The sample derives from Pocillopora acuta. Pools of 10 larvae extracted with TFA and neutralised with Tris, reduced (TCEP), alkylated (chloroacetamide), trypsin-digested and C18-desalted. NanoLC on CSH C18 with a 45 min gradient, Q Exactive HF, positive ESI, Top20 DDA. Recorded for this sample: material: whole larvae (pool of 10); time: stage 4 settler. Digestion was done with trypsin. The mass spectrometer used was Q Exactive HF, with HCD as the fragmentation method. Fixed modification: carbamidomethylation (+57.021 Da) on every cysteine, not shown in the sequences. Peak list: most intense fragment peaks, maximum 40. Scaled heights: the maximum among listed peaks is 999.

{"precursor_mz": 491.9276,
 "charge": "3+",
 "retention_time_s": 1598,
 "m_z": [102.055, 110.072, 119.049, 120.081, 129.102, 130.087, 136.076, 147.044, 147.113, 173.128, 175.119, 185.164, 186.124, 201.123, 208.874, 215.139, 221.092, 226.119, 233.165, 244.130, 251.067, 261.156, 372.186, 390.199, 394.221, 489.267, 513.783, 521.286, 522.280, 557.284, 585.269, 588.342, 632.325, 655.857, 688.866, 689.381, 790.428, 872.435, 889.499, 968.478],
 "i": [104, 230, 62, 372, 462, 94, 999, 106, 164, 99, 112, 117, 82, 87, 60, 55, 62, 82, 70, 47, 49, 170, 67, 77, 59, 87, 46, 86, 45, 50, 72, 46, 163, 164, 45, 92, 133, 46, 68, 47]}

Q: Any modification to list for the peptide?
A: No, none to report.

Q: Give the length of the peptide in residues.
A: Residues: 13.

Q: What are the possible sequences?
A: YGLNHVTSLVENK (prob. 99%)

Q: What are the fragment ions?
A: 136.08 = imm. Y | 129.10 = y1-H2O | 110.07 = imm. H | 261.16 = y2 | 147.11 = y1 | 655.86 = y12²⁺ | 790.43 = y7 | 102.06 = imm. E | 173.13 = internal-VT-CO | 130.09 = y1-NH3 | 689.38 = y6 | 489.27 = y4 | 201.12 = internal-VT | 390.20 = y3 | 889.50 = y8 | 372.19 = y3-H2O | 221.09 = b2 | 244.13 = y2-NH3 | 968.48 = b9-NH3 | 513.78 = y9²⁺

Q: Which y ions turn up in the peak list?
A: y1, y2, y3, y4, y6, y7, y8, y9 and y12.